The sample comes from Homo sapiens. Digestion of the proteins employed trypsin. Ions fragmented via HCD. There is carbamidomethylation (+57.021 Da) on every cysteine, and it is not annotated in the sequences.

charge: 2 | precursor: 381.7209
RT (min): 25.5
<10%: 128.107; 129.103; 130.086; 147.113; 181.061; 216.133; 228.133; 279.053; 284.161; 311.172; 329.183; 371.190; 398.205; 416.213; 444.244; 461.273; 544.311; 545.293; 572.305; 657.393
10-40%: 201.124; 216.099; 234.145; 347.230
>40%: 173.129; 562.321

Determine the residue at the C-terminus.
K, that is, lysine.

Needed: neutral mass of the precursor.
Applying (m/z − 1.00728) × 2 yields 761.427 Da.

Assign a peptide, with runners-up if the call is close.
SLTNLSK (99%)

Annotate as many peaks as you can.
- 129.10: y1-H2O
- 130.09: y1-NH3
- 147.11: y1
- 173.13: a2
- 201.12: b2
- 216.10: internal TN
- 216.13: y2-H2O
- 228.13: internal NL
- 234.15: y2
- 284.16: b3-H2O
- 311.17: internal LTN-H2O
- 329.18: internal LTN
- 347.23: y3
- 398.21: b4-H2O
- 416.21: b4
- 444.24: y4-NH3
- 461.27: y4
- 544.31: y5-H2O
- 545.29: y5-NH3
- 562.32: y5
- 657.39: y6-H2O